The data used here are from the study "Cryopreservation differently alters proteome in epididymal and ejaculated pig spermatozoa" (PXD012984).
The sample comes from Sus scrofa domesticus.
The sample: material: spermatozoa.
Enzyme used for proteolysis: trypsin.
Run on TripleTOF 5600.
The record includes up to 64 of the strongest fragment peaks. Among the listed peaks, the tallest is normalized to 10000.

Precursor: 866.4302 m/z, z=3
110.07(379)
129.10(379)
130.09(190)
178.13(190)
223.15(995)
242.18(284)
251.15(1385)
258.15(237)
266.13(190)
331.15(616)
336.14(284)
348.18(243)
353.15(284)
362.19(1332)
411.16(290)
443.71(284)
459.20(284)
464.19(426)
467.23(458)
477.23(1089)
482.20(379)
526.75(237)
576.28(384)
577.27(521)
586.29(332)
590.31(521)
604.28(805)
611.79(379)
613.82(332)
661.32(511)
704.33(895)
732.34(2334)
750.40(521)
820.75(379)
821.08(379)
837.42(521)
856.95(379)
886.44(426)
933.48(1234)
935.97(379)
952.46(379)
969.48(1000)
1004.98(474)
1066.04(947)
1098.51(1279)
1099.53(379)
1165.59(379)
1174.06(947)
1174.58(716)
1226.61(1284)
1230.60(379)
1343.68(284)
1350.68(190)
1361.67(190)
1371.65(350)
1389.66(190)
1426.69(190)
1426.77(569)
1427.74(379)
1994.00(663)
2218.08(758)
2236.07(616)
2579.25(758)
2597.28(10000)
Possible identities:
  HLESHGAPGPSTSLKENQHLDSQK (0.99)
Formula: C109H173N35O39
Precursor mass error: +2.2 ppm
Protein: A-kinase anchoring protein 4 (AKAP4, A0A286ZWH7)
Location: 607-630
Species: Sus scrofa
Measured neutral mass: 2596.269 Da
Assigned peaks:
precursor	2597.28
b7	732.34
b2	251.15
y10	1226.61
y9	1098.51
y17^2	933.48
y4	477.23
y8	969.48
a2	223.15
y20^2	1066.04
y22^2	1174.06
b5	604.28
y21	2218.08
y19	1994.00
b6^2	331.15
b21	2236.07
b12-H2O^2	577.27
y5	590.31
b15^2	750.40
y7-H2O	837.42
b4	467.23
imm(H)	110.07
y1-H2O	129.10
b18^2	935.97
y8-NH3	952.46
y23^2	1230.60
b14	1371.65
b12^2	586.29
y10^2	613.82
int. ESHG	411.16
b9^2	443.71
y2-NH3	258.15
b11-H2O^2	526.75
int. QH	266.13